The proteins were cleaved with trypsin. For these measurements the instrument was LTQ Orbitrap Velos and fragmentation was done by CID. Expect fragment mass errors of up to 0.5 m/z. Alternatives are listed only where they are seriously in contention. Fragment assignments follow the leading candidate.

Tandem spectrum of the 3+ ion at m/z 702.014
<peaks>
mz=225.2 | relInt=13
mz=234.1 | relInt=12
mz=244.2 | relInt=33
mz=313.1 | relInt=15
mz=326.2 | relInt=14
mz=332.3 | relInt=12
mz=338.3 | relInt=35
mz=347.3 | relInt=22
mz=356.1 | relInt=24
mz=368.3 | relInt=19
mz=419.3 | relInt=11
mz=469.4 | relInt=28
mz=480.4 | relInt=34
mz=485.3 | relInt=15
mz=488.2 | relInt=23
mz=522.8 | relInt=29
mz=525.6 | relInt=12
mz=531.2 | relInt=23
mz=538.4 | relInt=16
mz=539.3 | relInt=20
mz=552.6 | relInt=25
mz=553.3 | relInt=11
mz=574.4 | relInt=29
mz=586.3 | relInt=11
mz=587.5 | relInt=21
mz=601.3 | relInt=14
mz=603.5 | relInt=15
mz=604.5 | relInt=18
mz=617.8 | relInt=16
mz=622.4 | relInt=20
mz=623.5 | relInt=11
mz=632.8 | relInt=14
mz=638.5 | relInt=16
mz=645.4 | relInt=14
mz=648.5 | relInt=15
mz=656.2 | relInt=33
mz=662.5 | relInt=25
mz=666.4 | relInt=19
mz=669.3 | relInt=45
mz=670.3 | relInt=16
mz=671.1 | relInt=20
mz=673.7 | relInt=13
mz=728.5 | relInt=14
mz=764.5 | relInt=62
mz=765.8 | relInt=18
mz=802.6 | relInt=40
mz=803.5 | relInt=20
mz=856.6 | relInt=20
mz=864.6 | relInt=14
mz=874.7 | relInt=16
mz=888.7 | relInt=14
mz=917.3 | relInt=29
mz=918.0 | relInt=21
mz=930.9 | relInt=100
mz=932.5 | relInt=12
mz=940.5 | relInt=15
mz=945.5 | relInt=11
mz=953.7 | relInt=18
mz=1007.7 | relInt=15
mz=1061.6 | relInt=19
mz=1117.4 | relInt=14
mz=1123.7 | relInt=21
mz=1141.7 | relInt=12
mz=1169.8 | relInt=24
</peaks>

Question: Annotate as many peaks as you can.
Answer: 244.2 y2, 574.4 y5, 622.4 y11++, 671.1 y12++, 764.5 b6, 802.6 y7, 803.5 y7 isotope, 874.7 b15++, 930.9 b16++, 932.5 b8, 1061.6 b9

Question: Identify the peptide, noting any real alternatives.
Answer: NRYSGWPAEIQVEGC[+57.0215]IPK, probability 99%

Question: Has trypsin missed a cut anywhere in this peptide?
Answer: 1 missed: after R2.